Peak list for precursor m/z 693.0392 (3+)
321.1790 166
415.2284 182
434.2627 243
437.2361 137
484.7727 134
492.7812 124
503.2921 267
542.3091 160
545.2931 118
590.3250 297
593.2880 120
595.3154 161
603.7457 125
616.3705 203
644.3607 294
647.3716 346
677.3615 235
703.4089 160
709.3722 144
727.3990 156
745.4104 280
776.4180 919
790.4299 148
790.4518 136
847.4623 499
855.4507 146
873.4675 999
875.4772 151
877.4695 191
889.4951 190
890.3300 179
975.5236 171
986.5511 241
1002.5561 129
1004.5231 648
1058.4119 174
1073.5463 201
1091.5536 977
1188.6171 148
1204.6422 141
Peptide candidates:
- VKETSVTQISDLENVLSSK, 0.99
Calculated mass: 2076.0950 Da; Matched intensity: 64%; Cleavages seen: 11 of 18; Observed mass: 2076.096 Da
Peak assignments:
321.1790: y3 +SSK
434.2627: y4 +L
647.3716: y6 +NV
776.4180: y7 +E
889.4951: y8 +L
1004.5231: y9 +D
1091.5536: y10 +S
1204.6422: y11 +I
545.2931: b5
644.3607: b6 +V
745.4104: b7 +T
873.4675: b8 +Q
437.2361: b8²⁺
986.5511: b9 +I
1188.6171: b11 +SD
1073.5463: y10-H2O
727.3990: b7-H2O
855.4507: b8-H2O
484.7727: b9-H2O²⁺
616.3705: a6
Another precursor seems to contribute: VVKDQLFATVQGISGTGSLR (3+), giving y6 590.3250, y7 677.3615, y9 847.4623, y10 975.5236, b9 1002.5561

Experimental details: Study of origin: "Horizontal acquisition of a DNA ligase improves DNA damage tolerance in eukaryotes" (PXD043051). Derived from Adineta vaga. Sample details: material: whole animal soluble protein extract. Protease: trypsin. The data come from timsTOF Pro.